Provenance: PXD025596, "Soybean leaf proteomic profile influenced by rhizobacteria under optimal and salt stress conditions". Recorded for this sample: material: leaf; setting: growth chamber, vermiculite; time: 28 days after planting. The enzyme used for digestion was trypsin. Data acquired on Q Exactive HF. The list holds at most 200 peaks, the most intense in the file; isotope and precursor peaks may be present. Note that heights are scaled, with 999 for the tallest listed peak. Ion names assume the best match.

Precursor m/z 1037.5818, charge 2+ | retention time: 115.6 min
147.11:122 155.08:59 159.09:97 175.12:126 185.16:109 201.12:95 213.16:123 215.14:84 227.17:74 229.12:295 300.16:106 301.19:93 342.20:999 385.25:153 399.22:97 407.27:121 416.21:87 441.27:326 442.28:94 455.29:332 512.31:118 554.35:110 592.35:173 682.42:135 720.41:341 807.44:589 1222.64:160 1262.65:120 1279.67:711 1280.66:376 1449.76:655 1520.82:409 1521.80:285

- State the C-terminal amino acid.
  Lysine [K].

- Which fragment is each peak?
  {"147.11": "y1", "407.27": "y3", "592.35": "y5", "720.41": "y7", "807.44": "y8", "1222.64": "y13", "1279.67": "y14", "1449.76": "y16", "1520.82": "y17", "229.12": "b2", "342.20": "b3", "455.29": "b4", "554.35": "b5", "682.42": "b7", "1262.65": "y14-NH3", "201.12": "a2", "185.16": "int LV-CO", "213.16": "int LV", "441.27": "int DILV", "442.28": "int DILV M+1", "1280.66": "y14 M+1"}

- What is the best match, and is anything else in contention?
  IDILVAGIGTGGTVSGAGQFLK, probability 0.99

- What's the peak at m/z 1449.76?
  Ion y16 is the peak at m/z 1449.76: the last 16 residues (GIGTGGTVSGAGQFLK), charge 1+.

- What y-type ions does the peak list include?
  y1, y3, y5, y7, y8, y13, y14, y16 and y17.

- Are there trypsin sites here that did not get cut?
  There are none.

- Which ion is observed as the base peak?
  The identity of the m/z 342.20 peak is b3: the first 3 residues (IDI), charge 1+.